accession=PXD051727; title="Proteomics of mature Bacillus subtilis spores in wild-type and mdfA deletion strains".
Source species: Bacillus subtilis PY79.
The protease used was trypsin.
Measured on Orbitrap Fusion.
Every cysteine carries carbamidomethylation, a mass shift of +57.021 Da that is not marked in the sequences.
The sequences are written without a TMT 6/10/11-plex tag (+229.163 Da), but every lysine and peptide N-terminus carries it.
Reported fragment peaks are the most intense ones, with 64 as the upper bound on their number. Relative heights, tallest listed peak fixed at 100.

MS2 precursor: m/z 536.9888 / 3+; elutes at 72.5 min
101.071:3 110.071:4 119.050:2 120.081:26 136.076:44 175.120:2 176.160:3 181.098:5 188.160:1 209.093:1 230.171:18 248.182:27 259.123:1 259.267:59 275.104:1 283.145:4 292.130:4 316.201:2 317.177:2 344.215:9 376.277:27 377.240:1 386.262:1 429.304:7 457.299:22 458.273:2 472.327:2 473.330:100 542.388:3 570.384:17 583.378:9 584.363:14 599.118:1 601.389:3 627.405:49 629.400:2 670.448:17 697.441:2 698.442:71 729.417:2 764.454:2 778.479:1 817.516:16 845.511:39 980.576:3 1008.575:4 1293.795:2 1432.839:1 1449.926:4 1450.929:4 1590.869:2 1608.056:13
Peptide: NLIGAFYQPK (firm)
Modified residues: only the fixed ones
Theoretical neutral mass: 1607.9441 Da
From protein: 3-dehydroquinate synthase (aroB, P31102)
Residues: 152-161
Taxon: Bacillus subtilis
Residues whose order the peaks leave open: none
Fragment ions:
Q immonium: 101.071
F immonium: 120.081
Y immonium: 136.076
intact tag: 230.171
internal-YQ: 292.130
b1+: 344.215
y1+: 376.277
a2+: 429.304
b2+: 457.299
y2+: 473.330
a3+: 542.388
b3+: 570.384
y3-H2O+: 583.378
y3-NH3+: 584.363
y3+: 601.389
b4+: 627.405
a5+: 670.448
b5+: 698.442
y4+: 764.454
a6+: 817.516
b6+: 845.511
a7+: 980.576
b7+: 1008.575